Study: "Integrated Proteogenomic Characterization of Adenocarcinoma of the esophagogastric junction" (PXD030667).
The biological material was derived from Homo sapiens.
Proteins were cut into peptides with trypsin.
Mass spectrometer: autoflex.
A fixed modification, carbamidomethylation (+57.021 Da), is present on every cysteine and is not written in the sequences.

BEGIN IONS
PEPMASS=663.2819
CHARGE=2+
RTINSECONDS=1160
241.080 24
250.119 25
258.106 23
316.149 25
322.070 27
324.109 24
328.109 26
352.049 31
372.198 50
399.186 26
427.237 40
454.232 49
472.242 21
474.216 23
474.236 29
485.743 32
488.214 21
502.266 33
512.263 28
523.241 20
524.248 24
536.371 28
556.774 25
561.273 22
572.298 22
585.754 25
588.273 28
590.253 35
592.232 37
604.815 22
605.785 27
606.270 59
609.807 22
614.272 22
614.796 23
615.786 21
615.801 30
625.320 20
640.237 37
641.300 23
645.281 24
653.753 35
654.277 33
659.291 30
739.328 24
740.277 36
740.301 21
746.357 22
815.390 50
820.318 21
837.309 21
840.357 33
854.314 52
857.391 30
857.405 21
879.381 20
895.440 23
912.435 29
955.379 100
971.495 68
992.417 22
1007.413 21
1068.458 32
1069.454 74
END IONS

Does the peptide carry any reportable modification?
Yes, phosphorylation on T8.

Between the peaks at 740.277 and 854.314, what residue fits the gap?
Spacing 114.037 -> asparagine (N), residue mass 114.043.

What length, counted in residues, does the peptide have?
Length: 11 residues.

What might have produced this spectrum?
{"EQLTNDKT(ph)PEA": "98%"}

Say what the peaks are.
241.080: b(2)-NH3
258.106: b(2)
316.149: y(3)
399.186: y(4)-H3PO4
454.232: b(4)-H2O
472.242: b(4)
485.743: y(9)-H3PO4++
590.253: y(10)-NH3++
654.277: prec-H2O++
740.277: y(6)
837.309: y(7)-NH3
854.314: y(7)
857.405: y(8)-H3PO4
912.435: b(8)-H3PO4
955.379: y(8)
992.417: b(8)-H2O
1068.458: y(9)

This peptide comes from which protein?
Integrin alpha-8 (ITGA8, P53708), residues 1053 to 1063.

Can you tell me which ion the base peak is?
m/z 955.379 corresponds to y(8), i.e. the last 8 residues (TNDKTPEA), charge 1+.

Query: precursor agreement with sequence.
-4.2 ppm, based on a calculated m/z of 663.2847.